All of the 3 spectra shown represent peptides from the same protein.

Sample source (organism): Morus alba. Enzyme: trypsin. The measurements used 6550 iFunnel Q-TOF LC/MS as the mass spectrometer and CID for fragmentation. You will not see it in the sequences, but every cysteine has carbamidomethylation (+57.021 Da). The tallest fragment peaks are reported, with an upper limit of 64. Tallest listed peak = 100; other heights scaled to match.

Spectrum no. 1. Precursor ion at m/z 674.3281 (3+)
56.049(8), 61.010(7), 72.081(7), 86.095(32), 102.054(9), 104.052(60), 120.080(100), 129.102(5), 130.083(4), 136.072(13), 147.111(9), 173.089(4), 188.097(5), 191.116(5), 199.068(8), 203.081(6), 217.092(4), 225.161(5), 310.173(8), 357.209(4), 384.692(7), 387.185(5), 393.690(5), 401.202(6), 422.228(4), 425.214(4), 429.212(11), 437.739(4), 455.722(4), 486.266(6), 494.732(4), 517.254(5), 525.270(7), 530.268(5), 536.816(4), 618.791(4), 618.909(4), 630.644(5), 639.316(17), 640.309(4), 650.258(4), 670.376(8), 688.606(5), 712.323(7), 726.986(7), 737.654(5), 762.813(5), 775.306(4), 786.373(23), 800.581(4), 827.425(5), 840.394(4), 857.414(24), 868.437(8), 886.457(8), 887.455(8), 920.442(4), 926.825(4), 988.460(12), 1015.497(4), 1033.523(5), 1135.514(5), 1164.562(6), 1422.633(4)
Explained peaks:
  120.080 imm F
  104.052 imm M
  86.095 imm L/I
  857.414 y7
  786.373 y6
  639.316 y5
  988.460 y8
  429.212 y7^2
  102.054 imm E
  147.111 y1
  670.376 b7
  887.455 b9 13C
  868.437 b9-H2O
  310.173 y2
  886.457 b9
  525.270 y4
  384.692 y6-H2O^2
  72.081 imm V
  401.202 int SEIA
  1164.562 b11
  1033.523 b10
  393.690 y6^2
  129.102 a2
  387.185 int GISE
  1135.514 y9
  1015.497 b10-H2O
  357.209 b4
  1422.633 y12
  840.394 y7-NH3
  494.732 y8^2
Proposed sequence: VGISEIAESFMAFNTNYK (almost certain, 99%)

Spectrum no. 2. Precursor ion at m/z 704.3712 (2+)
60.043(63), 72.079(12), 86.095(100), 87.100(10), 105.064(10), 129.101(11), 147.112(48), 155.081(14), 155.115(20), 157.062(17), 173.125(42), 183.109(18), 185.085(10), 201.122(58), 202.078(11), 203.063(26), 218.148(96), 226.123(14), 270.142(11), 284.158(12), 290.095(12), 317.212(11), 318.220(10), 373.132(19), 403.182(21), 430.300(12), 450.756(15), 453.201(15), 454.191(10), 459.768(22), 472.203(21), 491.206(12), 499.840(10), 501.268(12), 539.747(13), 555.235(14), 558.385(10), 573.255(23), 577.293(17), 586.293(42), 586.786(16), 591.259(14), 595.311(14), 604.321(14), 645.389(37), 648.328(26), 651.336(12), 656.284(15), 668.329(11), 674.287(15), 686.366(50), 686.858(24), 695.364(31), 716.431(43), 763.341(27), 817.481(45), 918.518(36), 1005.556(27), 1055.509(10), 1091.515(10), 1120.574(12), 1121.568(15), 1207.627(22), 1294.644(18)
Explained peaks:
  86.095 imm L/I
  218.148 y2
  201.122 b2
  147.112 y1
  817.481 y8
  716.431 y7
  645.389 y6
  918.518 y9
  695.364 prec-H2O^2
  1005.556 y10
  763.341 b8
  573.255 b6-H2O
  1207.627 y12
  459.768 y9^2
  403.182 b4
  472.203 b5-H2O
  1294.644 y13
  674.287 b7-H2O
  450.756 y9-H2O^2
  1121.568 y11 13C
  604.321 y12^2
  595.311 y12-H2O^2
  591.259 b6
  430.300 y4
  290.095 int SSD
  72.079 imm V
  1120.574 y11
  270.142 b3-H2O
  129.101 y1-H2O
  317.212 y3
  1091.515 b11
  87.100 imm L/I 13C
Proposed sequence: LSSDSTTASQLVAK (almost certain, 99%)

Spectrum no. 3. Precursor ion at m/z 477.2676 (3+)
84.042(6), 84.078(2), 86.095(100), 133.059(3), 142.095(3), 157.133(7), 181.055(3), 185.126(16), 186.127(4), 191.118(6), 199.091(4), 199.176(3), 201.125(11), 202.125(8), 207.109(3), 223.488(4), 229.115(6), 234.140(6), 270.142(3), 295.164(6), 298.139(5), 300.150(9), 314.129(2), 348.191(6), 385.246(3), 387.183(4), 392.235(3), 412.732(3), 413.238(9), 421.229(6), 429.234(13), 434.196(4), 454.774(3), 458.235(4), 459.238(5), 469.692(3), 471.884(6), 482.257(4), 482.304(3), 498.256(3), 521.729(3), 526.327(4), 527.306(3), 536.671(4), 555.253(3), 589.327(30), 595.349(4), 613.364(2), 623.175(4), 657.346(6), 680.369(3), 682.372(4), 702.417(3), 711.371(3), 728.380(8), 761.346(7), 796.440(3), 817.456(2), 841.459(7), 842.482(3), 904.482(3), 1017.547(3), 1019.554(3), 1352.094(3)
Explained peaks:
  86.095 imm L/I
  589.327 y5
  185.126 b2
  429.234 int DILS
  201.125 int LS
  300.150 b3
  413.238 b4
  728.380 b7
  157.133 a2
  841.459 b8
  295.164 y5^2
  229.115 int LD
  348.191 y3
  458.235 y4-H2O
  595.349 b6-H2O
  526.327 b5
  904.482 y8
  385.246 a4
  702.417 y6
  1017.547 y9
  613.364 b6
  817.456 y7
Proposed sequence: ALDILSDILQNSK (almost certain, 99%)

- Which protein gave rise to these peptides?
  mitochondrial processing peptidase (L484_021009, W9QID6, Morus notabilis).

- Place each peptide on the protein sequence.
  ALDILSDILQNSK (196-208), LSSDSTTASQLVAK (306-319), VGISEIAESFMAFNTNYK (386-403).

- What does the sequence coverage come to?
  They account for 45 of the protein's 534 residues (8%).